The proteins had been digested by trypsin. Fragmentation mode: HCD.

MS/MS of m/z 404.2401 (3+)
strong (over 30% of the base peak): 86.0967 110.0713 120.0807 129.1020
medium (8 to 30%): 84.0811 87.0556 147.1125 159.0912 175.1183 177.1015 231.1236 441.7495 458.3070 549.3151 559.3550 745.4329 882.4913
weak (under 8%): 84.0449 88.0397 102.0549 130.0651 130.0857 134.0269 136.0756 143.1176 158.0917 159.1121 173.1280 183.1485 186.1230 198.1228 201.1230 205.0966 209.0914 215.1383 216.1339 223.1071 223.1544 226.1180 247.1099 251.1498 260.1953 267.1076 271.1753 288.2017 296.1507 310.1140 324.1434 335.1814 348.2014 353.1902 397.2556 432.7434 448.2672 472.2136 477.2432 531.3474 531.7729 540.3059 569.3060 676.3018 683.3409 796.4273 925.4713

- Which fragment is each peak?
  84.0811	K-NH3 immonium
86.0967	L/I immonium
110.0713	H immonium
158.0917	y1-NH3
159.0912	W immonium
173.1280	a2
175.1183	y1
198.1228	internal SK-H2O
201.1230	b2
216.1339	internal SK
271.1753	y2-NH3
288.2017	y2
296.1507	internal HW-CO
324.1434	internal HW
335.1814	internal SKH-H2O
353.1902	internal SKH
432.7434	y7-H2O++
441.7495	y7++
448.2672	b4-H2O
458.3070	y4
540.3059	y9-H2O++
549.3151	y9++
559.3550	y5
745.4329	y6
882.4913	y7

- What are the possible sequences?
  1. ISKHWTGILR [very high]

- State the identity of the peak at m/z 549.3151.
  The peak at m/z 549.3151 is assigned to y9++, which represents the last 9 residues (SKHWTGILR), charge 2+.

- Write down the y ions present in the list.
  y1, y2, y4, y5, y6, y7 and y9.

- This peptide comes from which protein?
  Phospholipid scramblase 1 (PLSCR1, O15162), residues 259 to 268.